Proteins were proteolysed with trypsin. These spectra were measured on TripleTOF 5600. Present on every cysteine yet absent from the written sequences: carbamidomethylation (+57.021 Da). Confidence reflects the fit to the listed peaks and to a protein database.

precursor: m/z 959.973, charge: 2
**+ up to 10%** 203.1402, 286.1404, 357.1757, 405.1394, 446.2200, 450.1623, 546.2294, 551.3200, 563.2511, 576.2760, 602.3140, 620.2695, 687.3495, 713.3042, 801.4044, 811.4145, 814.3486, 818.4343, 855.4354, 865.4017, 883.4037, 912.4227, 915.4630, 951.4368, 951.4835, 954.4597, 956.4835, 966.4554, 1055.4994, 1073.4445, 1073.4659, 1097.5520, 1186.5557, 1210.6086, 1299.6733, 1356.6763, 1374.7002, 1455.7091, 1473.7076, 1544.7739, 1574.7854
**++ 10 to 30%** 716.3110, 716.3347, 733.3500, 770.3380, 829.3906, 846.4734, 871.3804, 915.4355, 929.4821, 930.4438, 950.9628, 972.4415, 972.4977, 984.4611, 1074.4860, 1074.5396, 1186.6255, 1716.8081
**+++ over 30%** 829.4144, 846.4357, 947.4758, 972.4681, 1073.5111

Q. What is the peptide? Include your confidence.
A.
1. YDGNLGLITPTGDGVADGLA (prob. 99%)

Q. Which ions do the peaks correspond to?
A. y12+ 1073.51, b8+ 846.44, y11+ 972.47, b9+ 947.48, b8-NH3+ 829.41, b9-H2O+ 929.48, b18+ 1716.81, b7-NH3+ 716.33, y13+ 1186.63, b7+ 733.35, b9-NH3+ 930.44, precursor-H2O++ 950.96, y15+ 1356.68, b15+ 1473.71, VAD internal 286.14, y5+ 446.22, y12-H2O+ 1055.50, b5+ 563.25, y11-H2O+ 954.46, b16+ 1544.77, precursor-NH3++ 951.44, y14+ 1299.67, b6+ 620.27, y7+ 602.31, b15-H2O+ 1455.71, b5-NH3+ 546.23, a8+ 818.43, b4+ 450.16, y4-H2O+ 357.18, y2+ 203.14

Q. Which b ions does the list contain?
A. b4, b5, b6, b7, b8, b9, b15, b16 and b18.

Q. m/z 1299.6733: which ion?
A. m/z 1299.6733 corresponds to y14+, i.e. the last 14 residues (LITPTGDGVADGLA), charge 1+.

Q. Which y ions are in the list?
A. y2, y5, y7, y11, y12, y13, y14 and y15.

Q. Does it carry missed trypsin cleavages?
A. There are none.